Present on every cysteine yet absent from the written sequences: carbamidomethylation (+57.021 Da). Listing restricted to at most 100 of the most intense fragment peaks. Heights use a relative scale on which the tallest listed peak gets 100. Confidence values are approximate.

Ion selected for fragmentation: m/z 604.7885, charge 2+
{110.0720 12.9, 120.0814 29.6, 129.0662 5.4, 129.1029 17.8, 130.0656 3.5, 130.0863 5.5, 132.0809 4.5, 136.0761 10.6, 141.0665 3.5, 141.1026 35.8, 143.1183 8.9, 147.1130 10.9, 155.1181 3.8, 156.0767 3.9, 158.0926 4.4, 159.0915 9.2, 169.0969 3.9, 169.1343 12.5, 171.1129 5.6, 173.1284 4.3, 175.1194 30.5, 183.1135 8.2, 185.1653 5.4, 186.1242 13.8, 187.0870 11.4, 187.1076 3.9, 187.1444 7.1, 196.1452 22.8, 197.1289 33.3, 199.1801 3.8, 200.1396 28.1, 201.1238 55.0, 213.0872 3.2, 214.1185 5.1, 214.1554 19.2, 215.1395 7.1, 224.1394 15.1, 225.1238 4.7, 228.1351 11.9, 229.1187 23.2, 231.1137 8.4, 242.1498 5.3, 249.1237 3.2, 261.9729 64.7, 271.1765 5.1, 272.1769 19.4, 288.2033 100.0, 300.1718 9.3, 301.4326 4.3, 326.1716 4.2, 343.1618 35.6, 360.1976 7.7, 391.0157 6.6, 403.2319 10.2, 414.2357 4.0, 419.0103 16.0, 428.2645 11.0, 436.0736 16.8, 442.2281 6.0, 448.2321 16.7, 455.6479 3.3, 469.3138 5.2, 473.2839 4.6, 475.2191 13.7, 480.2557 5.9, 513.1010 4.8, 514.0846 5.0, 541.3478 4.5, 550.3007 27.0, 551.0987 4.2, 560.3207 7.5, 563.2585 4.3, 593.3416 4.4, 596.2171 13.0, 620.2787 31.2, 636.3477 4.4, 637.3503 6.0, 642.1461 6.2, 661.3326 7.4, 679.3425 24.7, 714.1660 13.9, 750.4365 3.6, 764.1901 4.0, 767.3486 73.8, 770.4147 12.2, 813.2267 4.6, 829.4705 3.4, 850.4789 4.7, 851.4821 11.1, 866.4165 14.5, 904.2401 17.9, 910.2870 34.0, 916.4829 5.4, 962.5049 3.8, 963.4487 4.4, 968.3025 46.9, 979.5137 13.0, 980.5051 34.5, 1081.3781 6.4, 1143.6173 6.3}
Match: DLNVFGDSWR (very high)
Modified residues: none; Intensity explained: 25%; Cleavages seen: 7 of 9; Precursor neutral mass: 1207.562 Da; Order taken from the database: D1-L2, S8-W9
Identified fragments: 120.0814 -> immonium F, 158.0926 -> y1-NH3, 159.0915 -> immonium W, 175.1194 -> y1, 201.1238 -> a2, 229.1187 -> b2, 343.1618 -> b3, 414.2357 -> a4, 442.2281 -> b4, 448.2321 -> y3, 563.2585 -> y4, 620.2787 -> y5, 767.3486 -> y6, 866.4165 -> y7

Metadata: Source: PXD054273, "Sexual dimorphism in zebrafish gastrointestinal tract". Biological source: Danio rerio. Recorded for this sample: material: gastrointestinal tract. The enzyme used for digestion was trypsin. The peptide ions were fragmented by HCD; the mass spectrometer was Q Exactive HF.